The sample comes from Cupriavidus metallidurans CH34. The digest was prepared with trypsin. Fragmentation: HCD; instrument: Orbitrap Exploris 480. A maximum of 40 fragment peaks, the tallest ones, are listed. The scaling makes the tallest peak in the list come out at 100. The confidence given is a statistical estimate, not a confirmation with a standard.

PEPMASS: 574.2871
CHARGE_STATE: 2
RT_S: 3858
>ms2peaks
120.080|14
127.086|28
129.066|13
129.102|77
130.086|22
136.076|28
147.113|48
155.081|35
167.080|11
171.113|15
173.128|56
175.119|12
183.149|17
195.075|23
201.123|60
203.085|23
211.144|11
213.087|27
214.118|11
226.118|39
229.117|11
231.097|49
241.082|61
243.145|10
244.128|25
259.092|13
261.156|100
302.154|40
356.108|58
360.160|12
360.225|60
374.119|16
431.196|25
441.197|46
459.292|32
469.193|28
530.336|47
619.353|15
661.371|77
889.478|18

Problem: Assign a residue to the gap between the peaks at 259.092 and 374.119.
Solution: Taking the difference yields 115.027, in agreement with aspartate (D), residue mass 115.027.

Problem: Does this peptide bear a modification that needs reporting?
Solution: Modifications to report: none.

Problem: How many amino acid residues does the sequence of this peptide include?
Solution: Peptide length = 10 residues.

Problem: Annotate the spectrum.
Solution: 147.113: y1 +K, 261.156: y2 +N, 360.225: y3 +V, 459.292: y4 +V, 661.371: y6 +MA, 889.478: y8 +DI, 259.092: b2 +EE, 374.119: b3 +D, 129.102: y1-H2O, 130.086: y1-NH3, 243.145: y2-H2O, 244.128: y2-NH3, 241.082: b2-H2O, 356.108: b3-H2O, 469.193: b4-H2O, 231.097: a2, 171.113: int AV, 201.123: int DI-CO, 203.085: int MA, 214.118: int VN, 229.117: int DI, 302.154: int MAV, 360.160: int DIM, 431.196: int DIMA

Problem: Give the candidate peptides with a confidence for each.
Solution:
1) EEDIMAVVNK: near certain, 99%

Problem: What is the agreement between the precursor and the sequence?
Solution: Theoretical m/z = 574.2868, thus error = +0.5 ppm.

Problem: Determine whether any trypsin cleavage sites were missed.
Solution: None.

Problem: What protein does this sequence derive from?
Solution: Co-chaperonin GroES (groES, Q1LQS5), residues 87 to 96.

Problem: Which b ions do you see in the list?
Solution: b2 and b3.